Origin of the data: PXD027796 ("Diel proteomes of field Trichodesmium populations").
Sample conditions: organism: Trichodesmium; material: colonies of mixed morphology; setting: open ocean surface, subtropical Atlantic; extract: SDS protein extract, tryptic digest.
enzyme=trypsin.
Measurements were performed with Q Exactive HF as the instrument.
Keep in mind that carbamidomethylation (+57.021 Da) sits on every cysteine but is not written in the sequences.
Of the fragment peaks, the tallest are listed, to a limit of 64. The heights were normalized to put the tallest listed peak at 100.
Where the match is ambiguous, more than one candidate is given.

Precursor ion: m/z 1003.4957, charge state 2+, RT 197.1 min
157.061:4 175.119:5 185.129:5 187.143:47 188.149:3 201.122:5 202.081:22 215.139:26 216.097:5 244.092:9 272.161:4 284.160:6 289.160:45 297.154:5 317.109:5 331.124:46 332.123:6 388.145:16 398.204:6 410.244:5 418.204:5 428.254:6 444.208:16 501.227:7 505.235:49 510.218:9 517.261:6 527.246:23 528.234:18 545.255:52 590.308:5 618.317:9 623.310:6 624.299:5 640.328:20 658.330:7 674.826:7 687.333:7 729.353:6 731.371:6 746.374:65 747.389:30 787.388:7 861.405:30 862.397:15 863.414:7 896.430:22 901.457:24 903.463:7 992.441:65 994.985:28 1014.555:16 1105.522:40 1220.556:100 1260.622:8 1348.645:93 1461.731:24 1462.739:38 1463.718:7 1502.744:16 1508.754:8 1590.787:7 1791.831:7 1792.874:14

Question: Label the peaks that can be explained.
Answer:
y1 +R: 175.12
y3 +GG: 289.16
y4 +E: 418.20
y5 +S: 505.24
y6 +I: 618.32
y7 +Q: 746.37
y8 +D: 861.41
y9 +M: 992.44
y10 +I: 1105.52
y11 +D: 1220.56
y12 +K: 1348.65
y12²⁺: 674.83
y13 +I: 1461.73
y13²⁺: 731.37
y14 +E: 1590.79
b5: 545.26
b6 +I: 658.33
b8 +KD: 901.46
b9 +I: 1014.56
b11 +MD: 1260.62
y7-NH3: 729.35
y14-NH3²⁺: 787.39
b3-H2O: 297.15
b4-H2O: 398.20
b5-H2O: 527.25
b5-NH3: 528.23
b6-H2O: 640.33
a5: 517.26
parent-NH3²⁺: 994.99
internal LS: 201.12
internal DQ-CO: 216.10
internal DQ: 244.09
internal SEGG: 331.12
internal DQIS: 444.21
y13 iso1: 1462.74

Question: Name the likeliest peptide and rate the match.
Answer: NLSTEIKDIMDQISEGGR
Posterior probability: 99%
Next best: none close